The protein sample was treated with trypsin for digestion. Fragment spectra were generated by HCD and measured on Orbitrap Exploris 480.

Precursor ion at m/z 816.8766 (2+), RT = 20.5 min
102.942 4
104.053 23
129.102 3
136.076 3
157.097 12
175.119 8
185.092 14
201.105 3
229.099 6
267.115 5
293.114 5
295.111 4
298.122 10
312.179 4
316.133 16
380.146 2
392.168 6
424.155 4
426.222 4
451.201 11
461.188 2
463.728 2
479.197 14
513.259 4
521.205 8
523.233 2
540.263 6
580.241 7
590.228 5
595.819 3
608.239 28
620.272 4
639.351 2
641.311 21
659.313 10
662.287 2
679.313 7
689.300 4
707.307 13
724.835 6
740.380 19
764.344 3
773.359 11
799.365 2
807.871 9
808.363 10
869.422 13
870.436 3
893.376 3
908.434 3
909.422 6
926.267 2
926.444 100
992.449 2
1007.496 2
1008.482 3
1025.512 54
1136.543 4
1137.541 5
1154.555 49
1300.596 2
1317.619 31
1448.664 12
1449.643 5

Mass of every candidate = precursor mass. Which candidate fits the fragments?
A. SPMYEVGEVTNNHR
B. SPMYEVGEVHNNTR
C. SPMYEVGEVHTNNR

SPMYEVGEVTNNHR, option A.

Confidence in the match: 99%
Peak annotations: M immonium at 104.053, Y immonium at 136.076, a2 at 157.097, y1 at 175.119, b2 at 185.092, int. PM-CO at 201.105, int. PM at 229.099, int. MY-CO at 267.115, int. YE at 293.114, int. MY at 295.111, b3-H2O at 298.122, y2 at 312.179, b3 at 316.133, int. MYE at 424.155, y3 at 426.222, a4 at 451.201, b4-H2O at 461.188, y8²⁺ at 463.728, b4 at 479.197, y9²⁺ at 513.259, int. PMYE at 521.205, y4-NH3 at 523.233, y4 at 540.263, a5 at 580.241, b5-H2O at 590.228, b5 at 608.239, int. PMYEV at 620.272, y5 at 641.311, y11²⁺ at 659.313, a6 at 679.313, b6-H2O at 689.300, b6 at 707.307, y12²⁺ at 724.835, y6 at 740.380, y13²⁺ at 773.359, p-H2O²⁺ at 807.871, p-NH3²⁺ at 808.363, y7 at 869.422, b8 at 893.376, y8-H2O at 908.434, y8-NH3 at 909.422, y8 at 926.444, b9 at 992.449, y9-H2O at 1007.496, y9-NH3 at 1008.482, y9 at 1025.512, y10-H2O at 1136.543, y10-H2O iso1 at 1137.541, y10 at 1154.555, y11-NH3 at 1300.596, y11 at 1317.619, y12 at 1448.664